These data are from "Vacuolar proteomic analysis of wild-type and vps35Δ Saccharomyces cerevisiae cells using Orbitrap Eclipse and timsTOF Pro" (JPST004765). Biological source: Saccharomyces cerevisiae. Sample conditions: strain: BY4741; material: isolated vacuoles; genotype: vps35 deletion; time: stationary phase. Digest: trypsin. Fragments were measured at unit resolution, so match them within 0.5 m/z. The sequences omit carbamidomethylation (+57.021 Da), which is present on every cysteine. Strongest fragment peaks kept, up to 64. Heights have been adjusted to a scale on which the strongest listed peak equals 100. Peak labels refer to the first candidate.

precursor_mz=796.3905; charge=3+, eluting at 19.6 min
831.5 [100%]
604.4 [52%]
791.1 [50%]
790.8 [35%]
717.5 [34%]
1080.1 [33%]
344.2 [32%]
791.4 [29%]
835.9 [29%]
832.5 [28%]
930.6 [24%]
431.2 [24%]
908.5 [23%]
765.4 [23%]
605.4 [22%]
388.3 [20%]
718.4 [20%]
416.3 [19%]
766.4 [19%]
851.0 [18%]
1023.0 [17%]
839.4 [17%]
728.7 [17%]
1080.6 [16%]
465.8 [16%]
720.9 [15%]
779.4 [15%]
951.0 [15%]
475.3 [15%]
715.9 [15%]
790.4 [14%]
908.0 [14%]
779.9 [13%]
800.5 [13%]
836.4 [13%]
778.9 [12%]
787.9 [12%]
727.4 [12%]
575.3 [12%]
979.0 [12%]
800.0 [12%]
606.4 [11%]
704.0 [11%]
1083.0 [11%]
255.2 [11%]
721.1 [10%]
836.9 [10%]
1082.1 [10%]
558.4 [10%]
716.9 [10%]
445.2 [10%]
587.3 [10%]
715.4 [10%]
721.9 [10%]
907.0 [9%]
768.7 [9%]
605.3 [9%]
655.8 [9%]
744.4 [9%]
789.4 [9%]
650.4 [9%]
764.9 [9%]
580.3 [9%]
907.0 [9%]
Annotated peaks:
388.3 y3
475.3 y4
604.4 y5
717.5 y6
831.5 y7
416.3 y7^2+
930.6 y8
465.8 y8^2+
800.0 y13^2+
907.0 y15^2+
979.0 y17^2+
1080.1 y19^2+
344.2 b3
431.2 b4
575.3 b6
789.4 b8
1080.6 b10
655.8 b12^2+
778.9 b14^2+
835.9 b15^2+
587.3 y5-17
790.8 parent-18^3+
605.3 y5 isotope
832.5 y7 isotope
Top hit: LDDSGSLTYKDDFVNLESQLK
Match probability: 99%
Mass error: -1.8 ppm
Bonds covered: 13 of 20
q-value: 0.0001
Source protein: Probable 1,3-beta-glucanosyltransferase GAS3 (GAS3, Q03655)
Location: 329-349
Species: Saccharomyces cerevisiae
Neutral mass: 2386.150 Da
Order not shown by the fragments: L1-D2, G5-S6, L7-T8, Y9-K10, Q19-K21